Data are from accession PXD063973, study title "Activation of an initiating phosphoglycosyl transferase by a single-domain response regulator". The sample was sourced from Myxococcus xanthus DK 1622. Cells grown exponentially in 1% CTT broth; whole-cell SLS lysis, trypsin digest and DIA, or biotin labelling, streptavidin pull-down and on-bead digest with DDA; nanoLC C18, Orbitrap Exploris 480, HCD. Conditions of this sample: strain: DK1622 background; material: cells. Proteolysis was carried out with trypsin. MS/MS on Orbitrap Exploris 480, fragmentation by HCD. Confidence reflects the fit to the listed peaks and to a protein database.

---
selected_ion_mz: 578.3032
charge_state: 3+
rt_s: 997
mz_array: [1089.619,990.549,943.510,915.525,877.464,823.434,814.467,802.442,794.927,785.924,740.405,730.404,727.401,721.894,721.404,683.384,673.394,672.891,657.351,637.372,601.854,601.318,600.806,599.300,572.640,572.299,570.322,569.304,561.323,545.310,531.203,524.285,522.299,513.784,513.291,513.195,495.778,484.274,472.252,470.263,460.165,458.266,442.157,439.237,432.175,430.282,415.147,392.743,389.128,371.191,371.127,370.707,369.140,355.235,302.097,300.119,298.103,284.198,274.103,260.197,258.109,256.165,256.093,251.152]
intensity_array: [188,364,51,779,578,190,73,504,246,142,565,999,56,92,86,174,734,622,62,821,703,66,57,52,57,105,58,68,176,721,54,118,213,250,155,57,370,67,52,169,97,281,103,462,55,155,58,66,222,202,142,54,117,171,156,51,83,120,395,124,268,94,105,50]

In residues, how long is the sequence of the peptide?
18 residues in total.

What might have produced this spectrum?
1. SGEDAALVIHGHGTGALK | very strong

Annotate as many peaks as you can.
int(IH) 251.15 | b3-H2O 256.09 | int(AAL) 256.17 | int(DAA) 258.11 | y2 260.20 | b3 274.10 | int(ALV) 284.20 | int(GED) 302.10 | int(AALV) 355.24 | y8^2 370.71 | int(DAAL) 371.19 | b4 389.13 | a5 432.18 | y9^2 439.24 | b5-H2O 442.16 | b5 460.17 | y10^2 495.78 | b6-H2O 513.20 | b6 531.20 | y11^2 545.31 | parent-H2O^3 572.30 | y12^2 601.85 | y13^2 637.37 | y14^2 672.89 | y14^2 iso1 673.39 | y7 683.38 | y15-H2O^2 721.40 | y15-NH3^2 721.89 | y15^2 730.40 | y8 740.41 | y16-H2O^2 785.92 | y16^2 794.93 | y17^2 823.43 | y9 877.46 | y10 990.55 | y11 1089.62